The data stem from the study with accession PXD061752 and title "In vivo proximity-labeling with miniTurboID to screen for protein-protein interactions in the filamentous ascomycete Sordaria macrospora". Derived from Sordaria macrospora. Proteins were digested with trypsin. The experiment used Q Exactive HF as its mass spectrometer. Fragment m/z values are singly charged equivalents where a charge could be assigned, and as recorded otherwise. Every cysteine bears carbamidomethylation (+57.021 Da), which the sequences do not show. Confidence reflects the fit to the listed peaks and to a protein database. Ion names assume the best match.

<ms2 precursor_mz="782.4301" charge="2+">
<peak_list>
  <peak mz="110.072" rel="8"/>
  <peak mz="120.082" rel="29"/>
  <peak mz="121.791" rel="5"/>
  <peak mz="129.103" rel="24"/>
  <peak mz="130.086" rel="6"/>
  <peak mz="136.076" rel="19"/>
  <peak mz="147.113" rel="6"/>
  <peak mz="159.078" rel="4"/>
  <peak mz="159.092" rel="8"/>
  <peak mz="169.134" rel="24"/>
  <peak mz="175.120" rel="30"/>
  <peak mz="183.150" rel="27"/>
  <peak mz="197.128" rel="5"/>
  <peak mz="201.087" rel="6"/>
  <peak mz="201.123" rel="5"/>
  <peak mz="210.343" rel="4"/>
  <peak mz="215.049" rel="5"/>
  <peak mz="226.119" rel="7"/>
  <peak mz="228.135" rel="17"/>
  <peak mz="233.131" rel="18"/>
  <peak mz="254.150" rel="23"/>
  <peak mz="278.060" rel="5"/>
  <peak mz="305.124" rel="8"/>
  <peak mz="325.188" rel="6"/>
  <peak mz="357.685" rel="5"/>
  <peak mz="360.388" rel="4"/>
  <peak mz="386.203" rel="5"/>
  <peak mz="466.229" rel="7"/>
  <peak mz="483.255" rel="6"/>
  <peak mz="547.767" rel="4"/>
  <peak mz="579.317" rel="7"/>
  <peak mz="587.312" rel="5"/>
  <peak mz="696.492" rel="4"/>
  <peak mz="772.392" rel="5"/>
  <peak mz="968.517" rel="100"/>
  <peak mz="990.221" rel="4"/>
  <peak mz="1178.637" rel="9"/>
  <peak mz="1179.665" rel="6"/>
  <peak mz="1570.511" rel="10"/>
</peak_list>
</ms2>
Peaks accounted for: 175.120 y1 +R; 587.312 y5; 772.392 y8 +GGA; 968.517 y10 +PV; 1178.637 y12 +PI; 159.078 b2 +GT; 386.203 b4 +LN; 483.255 b5 +P; 254.150 b3-H2O; 466.229 b5-NH3; 579.317 b6-NH3; 169.134 int(PV-CO); 197.128 int(PV); 201.123 int(SL); 226.119 int(GAP); 228.135 int(LN); 325.188 int(LNP)
Proposed sequence: GTLNPIPVGGAPSLDR [0.90]
Mods: none; Monoisotopic mass: 1562.8417 Da; Explained intensity: 55%; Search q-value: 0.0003; From protein: Elongator complex protein 4 (SMACR_03802, A0A8S9A5Y7); Location: 181-196; Order not shown by the fragments: G1-T2, L3-N4, P7-V8, G9-A11, P12-D15